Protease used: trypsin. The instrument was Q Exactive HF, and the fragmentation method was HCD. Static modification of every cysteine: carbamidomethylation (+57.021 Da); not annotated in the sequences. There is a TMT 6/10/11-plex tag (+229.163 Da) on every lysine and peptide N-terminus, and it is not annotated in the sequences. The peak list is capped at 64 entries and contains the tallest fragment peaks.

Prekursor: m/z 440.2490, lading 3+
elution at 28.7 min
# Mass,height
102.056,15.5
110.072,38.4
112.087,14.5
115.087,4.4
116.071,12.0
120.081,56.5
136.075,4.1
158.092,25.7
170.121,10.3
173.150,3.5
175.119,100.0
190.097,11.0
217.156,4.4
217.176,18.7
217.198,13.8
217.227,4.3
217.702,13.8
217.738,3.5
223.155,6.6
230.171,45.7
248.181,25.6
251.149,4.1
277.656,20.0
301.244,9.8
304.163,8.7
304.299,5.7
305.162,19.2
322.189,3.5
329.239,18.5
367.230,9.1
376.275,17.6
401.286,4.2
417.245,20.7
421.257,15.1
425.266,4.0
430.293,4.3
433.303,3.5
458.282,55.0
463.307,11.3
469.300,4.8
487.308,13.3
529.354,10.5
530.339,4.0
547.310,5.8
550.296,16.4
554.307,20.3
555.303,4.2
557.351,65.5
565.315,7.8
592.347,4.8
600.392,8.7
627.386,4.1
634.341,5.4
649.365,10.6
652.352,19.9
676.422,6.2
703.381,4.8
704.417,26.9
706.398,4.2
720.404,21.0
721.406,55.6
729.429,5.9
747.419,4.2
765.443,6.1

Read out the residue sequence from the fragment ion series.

The precursor at m/z 440.2490, charge 3+, has a neutral mass of 1317.725 Da.

Take water plus a proton (19.018) as the start and read the y series from the C-terminus:
y1 175.119: +156.101 = R
y2 304.163: +129.044 = E
y3 417.245: +113.082 = L/I
y4 554.307: +137.062 = H
End of the y ladder to MH+: 764.43 = a gap, left open

b series, N-terminal residue first, counted from a proton (1.007):
b ion 565.315: +564.308 = a gap, left open
b ion 652.352: +87.037 = S
b ion 765.443: +113.091 = L/I

What the steps support is {564.308}SLHLER; they leave the rest open. L = Leu or Ile.

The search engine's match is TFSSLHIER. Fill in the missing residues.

564.308: [TMT6plex]-TFS, 564.311 by calculation
The whole peptide comes to 1317.724 Da, against 1317.725 measured.

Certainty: 0.99
Marked peaks: 102.056 [immonium E] | 110.072 [immonium H] | 112.087 [immonium R-NH3] | 120.081 [immonium F] | 158.092 [y1-NH3+] | 175.119 [y1+] | 230.171 [tag ion] | 277.656 [y4++] | 304.163 [y2+] | 417.245 [y3+] | 547.310 [b3-H2O+] | 554.307 [y4+] | 565.315 [b3+] | 634.341 [b4-H2O+] | 652.352 [b4+] | 747.419 [b5-H2O+] | 765.443 [b5+]